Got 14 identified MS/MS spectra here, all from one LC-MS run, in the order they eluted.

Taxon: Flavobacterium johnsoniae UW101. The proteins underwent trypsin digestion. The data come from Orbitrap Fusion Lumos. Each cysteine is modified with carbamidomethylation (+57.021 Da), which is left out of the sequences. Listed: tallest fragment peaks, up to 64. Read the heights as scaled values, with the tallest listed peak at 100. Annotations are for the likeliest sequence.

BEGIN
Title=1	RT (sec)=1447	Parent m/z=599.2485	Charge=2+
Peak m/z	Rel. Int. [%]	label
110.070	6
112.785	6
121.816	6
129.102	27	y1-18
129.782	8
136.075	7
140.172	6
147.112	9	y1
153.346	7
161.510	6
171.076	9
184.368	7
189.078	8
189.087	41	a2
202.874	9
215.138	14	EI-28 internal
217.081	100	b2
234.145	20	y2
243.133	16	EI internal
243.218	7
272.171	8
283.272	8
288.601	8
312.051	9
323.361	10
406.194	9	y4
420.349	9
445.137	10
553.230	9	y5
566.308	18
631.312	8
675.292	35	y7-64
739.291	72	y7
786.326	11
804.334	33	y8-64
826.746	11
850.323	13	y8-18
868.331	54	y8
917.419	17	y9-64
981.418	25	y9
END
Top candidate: SEIEGEM[+15.9949]GDSK [secure]
Modifications: oxidation on M7 | Formula: C46H76N12O23S | Cleavages seen: 7 of 10 | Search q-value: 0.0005 | Observed mass: 1196.482 Da

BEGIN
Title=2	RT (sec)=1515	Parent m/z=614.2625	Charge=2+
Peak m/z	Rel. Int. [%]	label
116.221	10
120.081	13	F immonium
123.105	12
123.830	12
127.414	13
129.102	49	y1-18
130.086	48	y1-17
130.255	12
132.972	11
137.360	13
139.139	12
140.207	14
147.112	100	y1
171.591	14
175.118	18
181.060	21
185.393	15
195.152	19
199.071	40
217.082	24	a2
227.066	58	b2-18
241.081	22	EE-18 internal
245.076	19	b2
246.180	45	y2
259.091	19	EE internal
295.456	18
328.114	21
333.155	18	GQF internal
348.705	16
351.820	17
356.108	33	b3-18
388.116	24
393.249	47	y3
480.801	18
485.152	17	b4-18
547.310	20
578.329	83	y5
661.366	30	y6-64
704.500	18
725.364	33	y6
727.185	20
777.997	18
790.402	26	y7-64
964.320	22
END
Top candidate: EDEEM[+15.9949]GQFVK [secure]
Modifications: oxidation on M5 | Formula: C51H78N12O21S | Cleavages seen: 6 of 9 | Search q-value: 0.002 | Observed mass: 1226.510 Da

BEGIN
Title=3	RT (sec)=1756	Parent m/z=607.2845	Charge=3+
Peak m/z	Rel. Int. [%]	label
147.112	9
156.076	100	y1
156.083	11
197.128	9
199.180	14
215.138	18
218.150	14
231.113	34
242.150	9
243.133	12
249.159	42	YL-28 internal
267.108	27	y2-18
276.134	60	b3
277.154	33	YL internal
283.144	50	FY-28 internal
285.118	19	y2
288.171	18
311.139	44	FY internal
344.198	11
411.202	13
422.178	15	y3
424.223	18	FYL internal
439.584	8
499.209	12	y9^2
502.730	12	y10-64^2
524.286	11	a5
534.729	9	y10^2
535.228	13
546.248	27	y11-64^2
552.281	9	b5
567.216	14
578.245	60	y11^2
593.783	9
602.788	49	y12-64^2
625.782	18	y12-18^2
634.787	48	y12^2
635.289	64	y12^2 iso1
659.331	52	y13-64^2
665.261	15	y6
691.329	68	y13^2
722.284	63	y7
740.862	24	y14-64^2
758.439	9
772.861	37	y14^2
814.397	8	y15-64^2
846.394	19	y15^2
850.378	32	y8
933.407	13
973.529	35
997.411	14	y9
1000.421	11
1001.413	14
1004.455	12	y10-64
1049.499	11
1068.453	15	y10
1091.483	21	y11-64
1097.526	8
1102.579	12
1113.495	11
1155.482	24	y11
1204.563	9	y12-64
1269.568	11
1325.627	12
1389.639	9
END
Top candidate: GAFYLLSAM[+15.9949]KGGGEHEH [secure]
Modifications: oxidation on M9 | Formula: C80H118N22O25S | Cleavages seen: 13 of 16 | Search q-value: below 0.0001 | Observed mass: 1818.832 Da

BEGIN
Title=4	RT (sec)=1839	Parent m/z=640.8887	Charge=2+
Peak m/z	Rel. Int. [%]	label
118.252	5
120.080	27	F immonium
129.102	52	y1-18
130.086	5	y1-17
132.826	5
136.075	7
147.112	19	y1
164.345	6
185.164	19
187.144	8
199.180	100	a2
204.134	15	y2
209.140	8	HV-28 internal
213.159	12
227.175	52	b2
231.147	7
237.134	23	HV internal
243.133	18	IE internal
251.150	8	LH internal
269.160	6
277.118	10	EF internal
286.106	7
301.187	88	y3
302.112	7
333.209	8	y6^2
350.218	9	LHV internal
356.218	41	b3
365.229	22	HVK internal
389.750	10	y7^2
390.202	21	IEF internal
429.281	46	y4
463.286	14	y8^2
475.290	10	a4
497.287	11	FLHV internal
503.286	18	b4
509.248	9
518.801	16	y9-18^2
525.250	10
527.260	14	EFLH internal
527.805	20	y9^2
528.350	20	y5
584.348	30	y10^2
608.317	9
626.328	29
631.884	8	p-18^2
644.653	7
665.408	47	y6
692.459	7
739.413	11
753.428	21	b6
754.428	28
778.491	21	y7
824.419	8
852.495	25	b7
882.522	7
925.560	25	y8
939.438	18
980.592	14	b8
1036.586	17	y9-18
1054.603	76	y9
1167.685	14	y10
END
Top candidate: IIEFLHVKPGK [secure]
Modifications: none | Formula: C62H101N15O14 | Cleavages seen: 10 of 10 | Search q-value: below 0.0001 | Observed mass: 1279.763 Da

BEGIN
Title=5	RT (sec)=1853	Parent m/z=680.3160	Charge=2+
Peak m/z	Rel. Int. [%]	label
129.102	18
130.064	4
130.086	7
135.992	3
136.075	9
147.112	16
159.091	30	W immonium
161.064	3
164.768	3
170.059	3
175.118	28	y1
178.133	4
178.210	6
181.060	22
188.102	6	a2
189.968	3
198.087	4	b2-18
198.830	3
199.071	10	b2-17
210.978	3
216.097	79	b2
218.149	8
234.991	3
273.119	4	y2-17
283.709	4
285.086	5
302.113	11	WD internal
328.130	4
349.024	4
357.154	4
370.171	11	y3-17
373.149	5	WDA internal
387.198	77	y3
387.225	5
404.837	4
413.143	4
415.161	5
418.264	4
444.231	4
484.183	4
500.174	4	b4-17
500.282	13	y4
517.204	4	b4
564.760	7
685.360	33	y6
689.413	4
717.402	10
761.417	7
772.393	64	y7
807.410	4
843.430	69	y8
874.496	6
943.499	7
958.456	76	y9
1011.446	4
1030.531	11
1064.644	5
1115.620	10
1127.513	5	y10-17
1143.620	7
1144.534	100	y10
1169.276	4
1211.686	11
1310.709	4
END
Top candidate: SQWDASGQIPDR [secure]
Modifications: none | Formula: C57H86N18O21 | Cleavages seen: 8 of 11 | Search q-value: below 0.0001 | Observed mass: 1358.617 Da

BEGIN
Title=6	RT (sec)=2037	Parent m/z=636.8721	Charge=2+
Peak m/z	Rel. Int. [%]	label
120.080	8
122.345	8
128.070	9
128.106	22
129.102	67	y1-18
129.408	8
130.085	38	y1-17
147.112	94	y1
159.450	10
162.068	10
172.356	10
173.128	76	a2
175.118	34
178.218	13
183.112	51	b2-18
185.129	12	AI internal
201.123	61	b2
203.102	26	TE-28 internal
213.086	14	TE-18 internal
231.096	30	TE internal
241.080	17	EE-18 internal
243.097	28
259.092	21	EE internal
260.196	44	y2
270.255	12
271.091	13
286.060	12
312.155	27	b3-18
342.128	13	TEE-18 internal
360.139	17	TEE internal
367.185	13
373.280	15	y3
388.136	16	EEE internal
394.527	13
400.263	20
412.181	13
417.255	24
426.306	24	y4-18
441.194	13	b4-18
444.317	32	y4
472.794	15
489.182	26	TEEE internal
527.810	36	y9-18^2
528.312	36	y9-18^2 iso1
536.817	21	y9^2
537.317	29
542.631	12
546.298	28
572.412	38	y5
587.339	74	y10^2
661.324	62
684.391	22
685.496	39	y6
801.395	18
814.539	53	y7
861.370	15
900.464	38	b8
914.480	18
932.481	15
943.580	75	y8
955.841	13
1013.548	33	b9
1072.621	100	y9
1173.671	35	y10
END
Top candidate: VTEEEIKAIIK [secure]
Modifications: none | Formula: C57H101N13O19 | Cleavages seen: 10 of 10 | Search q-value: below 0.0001 | Observed mass: 1271.730 Da

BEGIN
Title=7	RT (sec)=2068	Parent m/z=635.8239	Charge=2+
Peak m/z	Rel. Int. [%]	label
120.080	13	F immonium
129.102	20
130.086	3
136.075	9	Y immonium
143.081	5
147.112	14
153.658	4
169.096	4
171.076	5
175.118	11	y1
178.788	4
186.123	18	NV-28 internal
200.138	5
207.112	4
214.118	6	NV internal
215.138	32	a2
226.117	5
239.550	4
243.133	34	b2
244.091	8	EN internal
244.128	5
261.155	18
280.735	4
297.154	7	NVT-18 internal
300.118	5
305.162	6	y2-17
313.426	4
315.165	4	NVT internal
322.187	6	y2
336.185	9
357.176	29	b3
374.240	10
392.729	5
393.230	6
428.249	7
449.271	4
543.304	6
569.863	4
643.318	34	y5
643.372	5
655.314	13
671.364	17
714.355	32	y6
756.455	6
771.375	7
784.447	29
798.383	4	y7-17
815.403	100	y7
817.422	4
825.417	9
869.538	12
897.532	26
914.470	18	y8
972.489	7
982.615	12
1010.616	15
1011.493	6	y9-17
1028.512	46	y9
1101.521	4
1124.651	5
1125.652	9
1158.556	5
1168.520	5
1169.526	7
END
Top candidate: LENVTAGYTFR [secure]
Modifications: none | Formula: C57H87N15O18 | Cleavages seen: 7 of 10 | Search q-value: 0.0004 | Observed mass: 1269.633 Da

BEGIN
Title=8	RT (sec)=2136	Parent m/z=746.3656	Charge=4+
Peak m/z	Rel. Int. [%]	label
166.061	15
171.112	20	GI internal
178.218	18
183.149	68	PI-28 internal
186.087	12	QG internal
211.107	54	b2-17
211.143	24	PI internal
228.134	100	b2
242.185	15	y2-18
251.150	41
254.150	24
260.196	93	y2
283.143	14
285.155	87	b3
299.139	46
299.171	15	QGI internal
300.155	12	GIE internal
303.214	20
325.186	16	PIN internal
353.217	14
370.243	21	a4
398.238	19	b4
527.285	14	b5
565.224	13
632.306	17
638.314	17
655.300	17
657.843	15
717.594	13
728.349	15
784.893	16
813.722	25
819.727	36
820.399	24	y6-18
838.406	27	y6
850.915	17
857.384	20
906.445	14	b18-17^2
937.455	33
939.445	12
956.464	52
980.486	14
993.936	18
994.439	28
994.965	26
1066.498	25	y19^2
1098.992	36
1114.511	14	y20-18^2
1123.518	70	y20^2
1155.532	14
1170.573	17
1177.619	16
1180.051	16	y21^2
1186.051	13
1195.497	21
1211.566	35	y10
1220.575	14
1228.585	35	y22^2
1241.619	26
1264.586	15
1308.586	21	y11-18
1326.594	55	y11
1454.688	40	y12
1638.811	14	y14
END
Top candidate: VQGIEPINGSDAYAIKDGNTTHYYDIK [secure]
Modifications: none | Formula: C132H200N34O45 | Cleavages seen: 13 of 26 | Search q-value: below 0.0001 | Observed mass: 2981.433 Da

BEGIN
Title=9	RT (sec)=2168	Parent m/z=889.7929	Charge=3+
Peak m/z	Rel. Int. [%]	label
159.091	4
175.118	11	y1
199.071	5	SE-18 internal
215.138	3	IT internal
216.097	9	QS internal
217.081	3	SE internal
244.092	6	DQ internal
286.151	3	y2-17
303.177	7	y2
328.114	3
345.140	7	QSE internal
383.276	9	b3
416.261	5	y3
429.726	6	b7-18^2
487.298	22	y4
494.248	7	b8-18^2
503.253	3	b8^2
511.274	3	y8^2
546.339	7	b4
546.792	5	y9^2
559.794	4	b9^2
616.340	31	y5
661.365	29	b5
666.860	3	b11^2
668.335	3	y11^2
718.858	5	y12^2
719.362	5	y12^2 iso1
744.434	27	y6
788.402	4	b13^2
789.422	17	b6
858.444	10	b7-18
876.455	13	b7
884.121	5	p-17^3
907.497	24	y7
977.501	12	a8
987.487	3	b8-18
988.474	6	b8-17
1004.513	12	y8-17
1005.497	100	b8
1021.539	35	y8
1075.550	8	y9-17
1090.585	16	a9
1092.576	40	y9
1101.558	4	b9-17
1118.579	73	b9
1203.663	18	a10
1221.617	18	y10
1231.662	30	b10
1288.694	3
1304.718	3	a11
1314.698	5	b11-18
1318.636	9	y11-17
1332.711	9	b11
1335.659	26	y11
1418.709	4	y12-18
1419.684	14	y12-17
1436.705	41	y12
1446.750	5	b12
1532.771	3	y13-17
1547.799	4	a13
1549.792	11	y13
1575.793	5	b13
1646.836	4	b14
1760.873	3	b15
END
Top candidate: RLIYDQSELITNEANYKEAIQR [secure]
Modifications: none | Formula: C116H187N33O39 | Cleavages seen: 19 of 21 | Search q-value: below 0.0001 | Observed mass: 2666.357 Da

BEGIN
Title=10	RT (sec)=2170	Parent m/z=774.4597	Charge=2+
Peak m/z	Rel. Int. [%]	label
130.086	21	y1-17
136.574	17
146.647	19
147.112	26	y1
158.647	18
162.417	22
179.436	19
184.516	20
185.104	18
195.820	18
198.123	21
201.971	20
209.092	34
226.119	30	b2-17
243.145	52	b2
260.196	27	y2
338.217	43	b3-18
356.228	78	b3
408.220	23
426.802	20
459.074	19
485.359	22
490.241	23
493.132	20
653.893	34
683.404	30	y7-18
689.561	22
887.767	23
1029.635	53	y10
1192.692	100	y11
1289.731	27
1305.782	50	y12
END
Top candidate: NKLYSLKDAAALLK [probable]
Modifications: none | Formula: C71H122N18O20 | Cleavages seen: 5 of 13 | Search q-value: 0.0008 | Observed mass: 1546.905 Da

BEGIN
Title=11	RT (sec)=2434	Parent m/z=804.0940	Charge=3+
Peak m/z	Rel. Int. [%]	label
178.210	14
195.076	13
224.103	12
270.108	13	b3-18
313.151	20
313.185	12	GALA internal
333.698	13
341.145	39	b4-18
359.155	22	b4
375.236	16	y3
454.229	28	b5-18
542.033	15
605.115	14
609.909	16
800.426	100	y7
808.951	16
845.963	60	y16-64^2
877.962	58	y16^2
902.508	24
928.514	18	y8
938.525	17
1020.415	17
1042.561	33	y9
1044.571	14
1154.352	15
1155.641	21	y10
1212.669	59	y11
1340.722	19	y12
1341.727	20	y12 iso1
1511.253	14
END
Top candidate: ETGALAIGPM[+15.9949]LQGLNKPVNDLSR [probable]
Modifications: oxidation on M10 | Formula: C103H176N30O34S | Cleavages seen: 9 of 22 | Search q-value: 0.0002 | Observed mass: 2409.260 Da

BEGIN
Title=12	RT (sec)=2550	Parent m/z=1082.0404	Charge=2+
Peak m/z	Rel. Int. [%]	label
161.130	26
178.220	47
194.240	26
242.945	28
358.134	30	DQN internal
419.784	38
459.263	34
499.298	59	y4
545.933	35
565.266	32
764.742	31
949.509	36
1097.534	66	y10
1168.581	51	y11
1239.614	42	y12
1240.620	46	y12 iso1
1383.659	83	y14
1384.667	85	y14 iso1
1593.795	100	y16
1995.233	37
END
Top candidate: IVDQNPLGSAAGYGSSFPINR [probable]
Modifications: none | Formula: C95H147N27O31 | Cleavages seen: 6 of 20 | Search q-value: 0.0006 | Observed mass: 2162.066 Da

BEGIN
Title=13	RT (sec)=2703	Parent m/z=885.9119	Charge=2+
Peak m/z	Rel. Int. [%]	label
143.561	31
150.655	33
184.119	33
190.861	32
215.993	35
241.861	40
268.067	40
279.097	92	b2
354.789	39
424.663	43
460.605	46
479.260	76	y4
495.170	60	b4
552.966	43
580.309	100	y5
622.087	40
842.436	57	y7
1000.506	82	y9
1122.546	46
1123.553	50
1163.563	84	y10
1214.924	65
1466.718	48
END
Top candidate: YDTDIYSAYVTFGQK [secure]
Modifications: none | Formula: C82H115N17O27 | Cleavages seen: 7 of 14 | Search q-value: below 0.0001 | Observed mass: 1769.809 Da

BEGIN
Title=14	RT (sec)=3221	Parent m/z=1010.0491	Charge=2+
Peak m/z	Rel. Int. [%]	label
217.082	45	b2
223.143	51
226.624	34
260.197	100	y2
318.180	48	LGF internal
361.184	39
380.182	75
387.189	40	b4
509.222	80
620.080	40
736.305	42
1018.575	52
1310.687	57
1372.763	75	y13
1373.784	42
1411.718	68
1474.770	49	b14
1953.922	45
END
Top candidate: SELGFLKDLLTEGAVADLK [probable]
Modifications: none | Formula: C91H151N21O30 | Cleavages seen: 5 of 18 | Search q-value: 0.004 | Observed mass: 2018.084 Da